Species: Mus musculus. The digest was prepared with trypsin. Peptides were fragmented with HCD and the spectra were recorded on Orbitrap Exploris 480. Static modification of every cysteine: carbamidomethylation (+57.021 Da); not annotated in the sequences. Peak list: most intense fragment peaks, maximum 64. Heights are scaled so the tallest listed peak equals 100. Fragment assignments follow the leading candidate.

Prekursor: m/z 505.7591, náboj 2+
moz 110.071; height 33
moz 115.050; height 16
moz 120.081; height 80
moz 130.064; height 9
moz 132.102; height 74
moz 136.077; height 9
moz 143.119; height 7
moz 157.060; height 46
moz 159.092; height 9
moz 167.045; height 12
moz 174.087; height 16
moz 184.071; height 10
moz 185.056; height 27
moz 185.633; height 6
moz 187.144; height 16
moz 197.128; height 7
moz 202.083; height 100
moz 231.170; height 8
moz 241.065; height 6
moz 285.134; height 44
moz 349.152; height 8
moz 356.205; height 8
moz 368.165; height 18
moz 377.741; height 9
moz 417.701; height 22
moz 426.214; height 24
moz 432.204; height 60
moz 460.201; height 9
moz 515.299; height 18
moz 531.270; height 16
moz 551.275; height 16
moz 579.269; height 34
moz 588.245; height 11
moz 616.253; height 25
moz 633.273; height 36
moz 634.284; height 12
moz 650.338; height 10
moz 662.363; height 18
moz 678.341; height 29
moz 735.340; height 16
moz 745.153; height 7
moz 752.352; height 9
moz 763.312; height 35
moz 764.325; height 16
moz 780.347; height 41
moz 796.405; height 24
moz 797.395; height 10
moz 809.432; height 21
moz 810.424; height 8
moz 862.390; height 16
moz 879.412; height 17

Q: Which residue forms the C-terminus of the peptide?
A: Leucine or isoleucine, symbol L/I.

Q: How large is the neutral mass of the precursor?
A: It comes to 1009.504 Da, via (m/z − 1.00728) × 2.

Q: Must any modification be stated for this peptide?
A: No modification to report.

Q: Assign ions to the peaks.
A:
132.102	y(1)
231.170	y(2)
515.299	y(4)
662.363	y(5)
809.432	y(6)
202.083	b(2)
349.152	b(3)
633.273	b(5)
780.347	b(6)
879.412	b(7)
184.071	b(2)-H2O
185.056	b(2)-NH3
616.253	b(5)-NH3
763.312	b(6)-NH3
862.390	b(7)-NH3
174.087	a(2)
752.352	a(6)
285.134	internal FH
432.204	internal FFH
531.270	internal FHFV
579.269	internal FFHF
110.071	Imm-H
120.081	Imm-F

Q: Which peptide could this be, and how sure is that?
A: SNFFHFVL, probability 0.99